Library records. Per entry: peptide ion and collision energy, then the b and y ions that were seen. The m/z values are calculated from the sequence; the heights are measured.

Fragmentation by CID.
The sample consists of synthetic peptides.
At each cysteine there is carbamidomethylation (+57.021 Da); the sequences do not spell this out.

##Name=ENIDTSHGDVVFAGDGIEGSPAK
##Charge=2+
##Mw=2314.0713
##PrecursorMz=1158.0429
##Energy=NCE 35
Product m/z	Int. (%)	Annotation
357.1768	1	b3
402.2347	2	y4
459.2562	15	y5
472.2038	1	b4
573.2515	1	b5
584.2675	1	b11++
588.2988	10	y6
624.3170	3	y13++
660.2835	1	b6
701.3828	3	y7
721.8309	1	b14++
731.3646	1	y15++
758.4043	100	y8
759.8754	5	y16++
779.3444	15	b15++
797.3424	13	b7
828.4048	14	y17++
854.3639	7	b8
864.3972	2	b17++
871.9208	8	y18++
873.4312	10	y9
922.4447	44	y19++
930.4527	55	y10
969.3908	28	b9
979.9581	15	y20++
1001.4898	56	y11
1036.5001	10	y21++
1049.4717	1	b21++
1068.4592	34	b10
1084.9902	2	b22++
1093.5216	12	y22++
1167.5277	24	b11
1247.6266	56	y13
1314.5961	34	b12
1346.6951	44	y14
1385.6332	31	b13
1442.6547	8	b14
1461.7220	13	y15
1518.7434	84	y16
1557.6816	70	b15
1614.7030	3	b16
1655.8024	22	y17
1727.7871	11	b17
1742.8344	15	y18
1843.8821	5	y19
1856.8297	22	b18
1913.8512	4	b19
1958.9091	3	y20

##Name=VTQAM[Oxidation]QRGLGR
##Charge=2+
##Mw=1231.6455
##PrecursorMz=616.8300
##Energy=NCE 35
Product m/z	Int. (%)	Annotation
175.1190	11	y1
201.1234	5	b2
232.1404	27	y2
329.1819	8	b3
345.2245	7	y3
400.2191	21	b4
402.2459	100	y4
417.2242	7	y7++
444.7214	7	b8++
452.7427	25	y8++
501.2635	11	b9++
529.7742	20	b10++
547.2545	12	b5
558.3470	52	y5
567.2958	38	y10++
675.3130	3	b6
686.4056	21	y6
831.4141	37	b7
833.4410	8	y7
888.4356	34	b8
1001.5197	14	b9
1032.5367	10	y9
1058.5411	52	b10

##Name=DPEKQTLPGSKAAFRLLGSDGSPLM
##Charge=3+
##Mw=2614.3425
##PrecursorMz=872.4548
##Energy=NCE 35
Product m/z	Int. (%)	Annotation
263.1424	3	y2
299.6452	1	b5++
342.1296	4	b3
350.1690	1	b6++
360.1952	24	y3
447.2272	5	y4
455.2375	2	b8++
470.2245	5	b4
504.2487	6	y5
527.2642	3	b10++
573.3028	3	y11++
591.3117	4	b11++
598.2831	8	b5
619.2756	6	y6
646.8370	5	y12++
662.3488	6	b13++
682.3556	6	y13++
699.3308	12	b6
706.3076	9	y7
717.8741	5	y14++
763.3291	27	y8
781.9216	18	y15++
812.4149	25	b7
813.9335	42	b15++
825.4376	9	y16++
853.9484	36	y17++
876.4131	2	y9
902.4747	15	y18++
909.4677	27	b8
927.0176	60	b17++
955.5283	9	b18++
966.4891	6	b9
989.4972	12	y10
999.0444	39	b19++
1009.5406	16	y20++
1053.5211	8	b10
1056.5579	47	b20++
1073.5699	13	y21++
1085.0686	8	b21++
1128.5846	100	b22++
1137.6173	20	y22++
1145.5983	6	y11
1177.1110	9	b23++
1181.6161	4	b11
1202.1387	12	y23++
1233.6530	11	b24++
1250.6650	2	y24++
1252.6532	3	b12
1292.6667	4	y12
1323.6903	1	b13
1363.7039	3	y13
1434.7410	3	y14
1470.7587	1	b14
1562.8359	1	y15
1626.8599	1	b15
1649.8679	1	y16
1739.9438	1	b16
1803.9421	1	y18
1853.0280	1	b17